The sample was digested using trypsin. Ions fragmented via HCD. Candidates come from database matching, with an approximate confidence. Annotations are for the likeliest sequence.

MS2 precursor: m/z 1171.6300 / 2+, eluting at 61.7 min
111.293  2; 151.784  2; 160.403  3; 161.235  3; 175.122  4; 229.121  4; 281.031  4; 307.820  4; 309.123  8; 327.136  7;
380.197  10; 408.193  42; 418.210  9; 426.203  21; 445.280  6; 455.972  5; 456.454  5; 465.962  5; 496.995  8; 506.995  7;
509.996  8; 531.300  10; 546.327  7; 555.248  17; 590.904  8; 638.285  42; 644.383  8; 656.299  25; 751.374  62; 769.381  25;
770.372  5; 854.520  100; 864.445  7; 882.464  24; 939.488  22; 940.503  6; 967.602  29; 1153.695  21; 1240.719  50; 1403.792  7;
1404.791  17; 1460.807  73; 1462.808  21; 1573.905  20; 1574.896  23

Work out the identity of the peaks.
175.122	y1+
418.210	y3+
531.300	y4+
644.383	y5+
854.520	y7+
967.602	y8+
1153.695	y9+
1240.719	y10+
1403.792	y11+
1460.807	y12+
1573.905	y13+
327.136	b4+
426.203	b5+
555.248	b6+
656.299	b7+
769.381	b8+
882.464	b9+
939.488	b10+
309.123	b4-H2O+
408.193	b5-H2O+
638.285	b7-H2O+
751.374	b8-H2O+
864.445	b9-H2O+
229.121	VE internal
1574.896	y13+ isotope

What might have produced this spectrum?
(pyro)-QGASVETLLGYSWLPILLNER (confidence 99%)

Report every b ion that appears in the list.
b4, b5, b6, b7, b8, b9 and b10.

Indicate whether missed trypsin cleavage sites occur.
No, none.

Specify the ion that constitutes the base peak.
Peak at m/z 854.520, assigned y7+: the last 7 residues (PILLNER), charge 1+.